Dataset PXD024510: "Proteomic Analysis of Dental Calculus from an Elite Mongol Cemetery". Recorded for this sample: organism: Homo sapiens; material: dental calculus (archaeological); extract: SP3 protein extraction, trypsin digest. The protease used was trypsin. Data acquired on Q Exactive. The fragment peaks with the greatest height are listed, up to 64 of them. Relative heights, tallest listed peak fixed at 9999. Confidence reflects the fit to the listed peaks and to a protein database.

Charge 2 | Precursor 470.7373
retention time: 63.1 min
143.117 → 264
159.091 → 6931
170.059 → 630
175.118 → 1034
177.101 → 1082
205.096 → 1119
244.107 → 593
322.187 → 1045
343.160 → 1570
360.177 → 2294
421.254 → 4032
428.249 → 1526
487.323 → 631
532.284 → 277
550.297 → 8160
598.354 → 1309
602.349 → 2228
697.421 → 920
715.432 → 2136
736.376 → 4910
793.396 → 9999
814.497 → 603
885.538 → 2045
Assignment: FGWEVFR
Conf.: very strong
Modified residues: none; Molecular formula: C47H61N11O10; Matched intensity: 75%; Bonds covered: 6 of 6; Precursor neutral mass: 939.460 Da
Fragment ions: 159.091 [imm. W], 175.118 [y1+], 177.101 [a2+], 205.096 [b2+], 244.107 [int GW], 322.187 [y2+], 360.177 [y5-NH3++], 421.254 [y3+], 532.284 [y4-H2O+], 550.297 [y4+], 736.376 [y5+], 793.396 [y6+]